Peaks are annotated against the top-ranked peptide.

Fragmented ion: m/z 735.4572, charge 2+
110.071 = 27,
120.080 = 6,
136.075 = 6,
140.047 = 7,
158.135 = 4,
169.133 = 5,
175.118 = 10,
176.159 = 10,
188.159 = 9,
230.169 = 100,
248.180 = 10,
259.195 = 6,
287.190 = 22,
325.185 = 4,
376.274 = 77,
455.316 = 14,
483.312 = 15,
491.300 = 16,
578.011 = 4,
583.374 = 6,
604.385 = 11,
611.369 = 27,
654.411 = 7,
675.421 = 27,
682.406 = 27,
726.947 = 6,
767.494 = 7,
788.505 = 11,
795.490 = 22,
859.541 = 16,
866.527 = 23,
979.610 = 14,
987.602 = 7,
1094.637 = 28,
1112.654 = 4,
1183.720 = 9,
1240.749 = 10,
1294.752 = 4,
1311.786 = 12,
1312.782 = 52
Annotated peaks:
y1+ +K(+229.16): 376.274
y2+ +D: 491.300
y3+ +I: 604.385
y4+ +A: 675.421
y5+ +I: 788.505
y6+ +A: 859.541
y7+ +Q: 987.602
y9+ +PV: 1183.720
b1+ +(+229.16)-G: 287.190
b3+ +PV: 483.312
b4+ +Q: 611.369
b5+ +A: 682.406
b6+ +I: 795.490
b7+ +A: 866.527
b8+ +I: 979.610
b9+ +D: 1094.637
a1+: 259.195
a3+: 455.316
a4+: 583.374
a5+: 654.411
a6+: 767.494
precursor-NH3++: 726.947
int PVQ: 325.185
intact tag: 230.169
Peptide call: (+229.16)-GPVQAIAIDK(+229.16) (confident)
Formula: C61[13C]8H118N14[15N]2O18 | Precursor error: -1.4 ppm | Intensity explained: 73% | Bond coverage: 8 of 9 | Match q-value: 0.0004 | Precursor neutral mass: 1468.900 Da

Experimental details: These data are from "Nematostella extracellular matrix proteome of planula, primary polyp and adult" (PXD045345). The sample was taken from Nematostella vectensis. Sample details: material: decellularized mesoglea (extracellular matrix). Peptides were generated by digestion with trypsin. Tandem mass spectra were obtained on Q Exactive.